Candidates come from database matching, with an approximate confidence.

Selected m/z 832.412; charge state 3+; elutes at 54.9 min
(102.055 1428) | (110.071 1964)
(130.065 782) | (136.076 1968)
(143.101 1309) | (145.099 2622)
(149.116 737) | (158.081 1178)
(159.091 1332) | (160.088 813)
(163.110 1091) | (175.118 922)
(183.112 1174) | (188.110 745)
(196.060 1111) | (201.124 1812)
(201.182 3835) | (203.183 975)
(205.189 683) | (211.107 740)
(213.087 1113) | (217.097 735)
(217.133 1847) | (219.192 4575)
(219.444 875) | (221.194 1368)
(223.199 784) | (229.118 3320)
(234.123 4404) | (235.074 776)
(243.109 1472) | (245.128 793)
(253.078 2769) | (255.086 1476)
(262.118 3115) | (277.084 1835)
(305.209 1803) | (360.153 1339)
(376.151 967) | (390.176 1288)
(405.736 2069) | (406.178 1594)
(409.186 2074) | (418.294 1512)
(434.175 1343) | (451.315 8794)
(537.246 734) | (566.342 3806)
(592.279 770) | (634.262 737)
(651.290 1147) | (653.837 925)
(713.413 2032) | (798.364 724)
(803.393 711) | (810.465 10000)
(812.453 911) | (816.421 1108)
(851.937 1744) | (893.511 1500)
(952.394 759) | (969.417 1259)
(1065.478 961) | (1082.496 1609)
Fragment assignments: y1 +K[iTRAQ8plex] at 451.315; y2 +D at 566.342; y3 +F at 713.413; y4 +P at 810.465; y4++ at 405.736; b2 +NF at 262.118; b3 +F at 409.186; b5 +NQ at 651.290; b6 +F at 798.364; b8 +GN at 969.417; b9 +I at 1082.496; b5-NH3 at 634.262; b8-NH3 at 952.394; b9-NH3 at 1065.478; a2 at 234.123; internal-PFD at 360.153; internal-VEM[Oxidation] at 376.151; internal-FNQ at 390.176; internal-FFNQ at 537.246; immonium E at 102.055; tag ion at 305.209
Putative IDs:
1. NFFNQFGNIVEVEM[Oxidation]PFDK[iTRAQ8plex] - high
Elemental formula: C108[13C]7H167N26[15N]O33S | Matched intensity: 45% | Backbone bonds with an ion: 10 of 17 | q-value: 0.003 | Precursor neutral mass: 2494.214 Da

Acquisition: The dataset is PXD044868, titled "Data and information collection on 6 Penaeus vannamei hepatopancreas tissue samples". Species sampled: Penaeus vannamei. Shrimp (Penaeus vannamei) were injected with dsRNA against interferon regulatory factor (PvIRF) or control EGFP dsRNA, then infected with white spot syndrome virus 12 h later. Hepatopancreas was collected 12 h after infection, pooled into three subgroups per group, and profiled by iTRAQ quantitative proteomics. Conditions of this sample: material: hepatopancreas; treatment: white spot syndrome virus infection; time: 12 h post infection. Digestion: trypsin. The measurements were made on Q Exactive HF.